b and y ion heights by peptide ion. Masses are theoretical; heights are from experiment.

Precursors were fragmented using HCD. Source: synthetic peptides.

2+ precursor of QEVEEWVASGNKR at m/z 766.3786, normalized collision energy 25
175.119 15.5 (y1+); 258.108 38.2 (b2+); 303.214 2.1 (y2+); 357.177 29.2 (b3+); 459.251 3.6 (y8++); 474.278 21.3 (y4+); 486.219 13.3 (b4+); 523.773 5.5 (y9++)
561.310 43.2 (y5+); 588.294 7.0 (y10++); 615.262 18.4 (b5+); 632.347 100.0 (y6+); 637.828 45.1 (y11++); 702.349 14.1 (y12++); 731.416 68.2 (y7+); 801.341 18.3 (b6+)
900.410 17.1 (b7+); 917.495 69.7 (y8+); 971.447 3.1 (b8+); 1046.538 34.9 (y9+); 1175.580 42.3 (y10+); 1274.649 24.2 (y11+)

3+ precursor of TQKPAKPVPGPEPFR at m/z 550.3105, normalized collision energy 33
175.119 17.9 (y1+); 228.134 2.3 (b4++); 230.114 49.1 (b2+); 323.171 23.0 (y5++); 351.682 3.7 (y6++); 358.208 5.4 (b3+); 376.227 6.5 (b7++); 400.208 94.6 (y7++)
419.240 23.6 (y3+); 425.761 10.2 (b8++); 498.269 2.7 (y9++); 548.283 5.9 (y4+); 562.317 13.0 (y10++); 645.336 20.4 (y5+); 646.362 61.6 (y12++); 654.393 7.3 (b6+)
702.357 33.7 (y6+); 710.409 41.2 (y13++); 799.410 100.0 (y7+); 850.515 18.7 (b8+); 898.478 4.8 (y8+); 995.531 36.5 (y9+)

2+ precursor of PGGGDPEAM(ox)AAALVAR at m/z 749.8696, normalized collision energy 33
155.081 12.8 (b2+); 175.119 8.5 (y1+); 212.103 7.2 (b3+); 246.156 5.6 (y2+); 269.124 10.6 (b4+); 345.224 5.3 (y3+); 384.151 100.0 (b5+); 445.250 0.8 (y9++)
458.309 3.3 (y4+); 529.346 6.2 (y5+); 558.298 22.4 (y11++); 600.383 8.3 (y6+); 610.247 3.1 (b7+); 671.420 12.5 (y7+); 681.284 2.6 (b8+); 701.343 1.1 (y15++)
818.455 6.0 (y8+); 889.492 9.8 (y9+); 1018.535 3.7 (y10+); 1115.588 36.8 (y11+); 1154.515 1.2 (b13+); 1230.615 1.3 (y12+); 1287.636 1.2 (y13+); 1344.658 1.5 (y14+)
1401.679 2.4 (y15+)

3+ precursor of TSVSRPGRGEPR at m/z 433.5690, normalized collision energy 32
175.119 19.7 (y1+); 189.087 13.5 (b2+); 272.172 100.0 (y2+); 384.709 8.1 (y7++); 421.236 5.1 (b8++); 449.746 3.3 (b9++); 458.236 5.3 (y4+); 506.276 6.5 (y9++)
514.268 61.5 (b10++); 555.810 8.3 (y10++); 562.794 4.7 (b11++); 599.326 12.8 (y11++)

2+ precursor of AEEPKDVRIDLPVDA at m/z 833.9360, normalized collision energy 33
201.087 100.0 (b2+); 205.082 21.8 (y2+); 304.150 5.4 (y3+); 330.130 26.1 (b3+); 401.203 81.4 (y4+); 514.287 19.0 (y5+); 577.296 62.5 (b10++); 633.838 34.0 (b11++)
669.375 46.1 (y12++); 670.304 19.3 (b6+); 682.364 42.6 (b12++); 731.899 32.7 (b13++); 789.412 64.3 (b14++); 798.417 14.8 (y14++); 898.499 10.7 (y8+); 997.568 37.1 (y9+)
1112.595 30.0 (y10+); 1153.585 55.1 (b10+); 1240.690 13.5 (y11+); 1266.669 48.3 (b11+); 1337.742 56.1 (y12+); 1363.722 6.2 (b12+); 1466.785 9.6 (y13+)